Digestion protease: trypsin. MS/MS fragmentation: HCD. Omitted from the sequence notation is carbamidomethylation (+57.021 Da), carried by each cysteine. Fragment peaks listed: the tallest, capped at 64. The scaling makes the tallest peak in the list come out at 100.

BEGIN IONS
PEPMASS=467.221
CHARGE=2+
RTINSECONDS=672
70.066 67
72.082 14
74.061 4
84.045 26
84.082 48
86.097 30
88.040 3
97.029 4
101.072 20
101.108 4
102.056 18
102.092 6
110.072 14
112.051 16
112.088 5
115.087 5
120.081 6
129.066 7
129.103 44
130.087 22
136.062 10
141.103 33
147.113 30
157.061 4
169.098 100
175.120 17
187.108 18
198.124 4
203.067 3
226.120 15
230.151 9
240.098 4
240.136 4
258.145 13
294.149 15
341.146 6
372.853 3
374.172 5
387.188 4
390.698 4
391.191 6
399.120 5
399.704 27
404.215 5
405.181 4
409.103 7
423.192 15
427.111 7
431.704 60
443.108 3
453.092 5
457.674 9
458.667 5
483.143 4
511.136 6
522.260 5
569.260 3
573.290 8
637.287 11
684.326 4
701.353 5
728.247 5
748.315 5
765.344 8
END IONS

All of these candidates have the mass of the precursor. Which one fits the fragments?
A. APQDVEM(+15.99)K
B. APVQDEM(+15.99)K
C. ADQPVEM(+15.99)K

Best fit: A
For the b and y ions, the match counts are 8 for A, 6 for B and 5 for C.

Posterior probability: 99%
Fragment annotation: 147.113: y1+, 294.149: y2+, 423.192: y3+, 522.260: y4+, 637.287: y5+, 765.344: y6+, 431.704: y7++, 169.098: b2+, 129.103: y1-H2O+, 130.087: y1-NH3+, 230.151: y2-CH4SO+, 405.181: y3-H2O+, 573.290: y5-CH4SO+, 701.353: y6-CH4SO+, 748.315: y6-NH3+, 374.172: y6-H2O++, 399.704: y7-CH4SO++, 141.103: a2+, 198.124: internal PQ-CO, 226.120: internal PQ, 341.146: internal PQD, 569.260: internal PQDVE, 70.066: immonium P, 72.082: immonium V, 84.045: immonium E-H2O, 84.082: immonium K-NH3, 88.040: immonium D, 101.072: immonium Q, 101.108: immonium K, 102.056: immonium E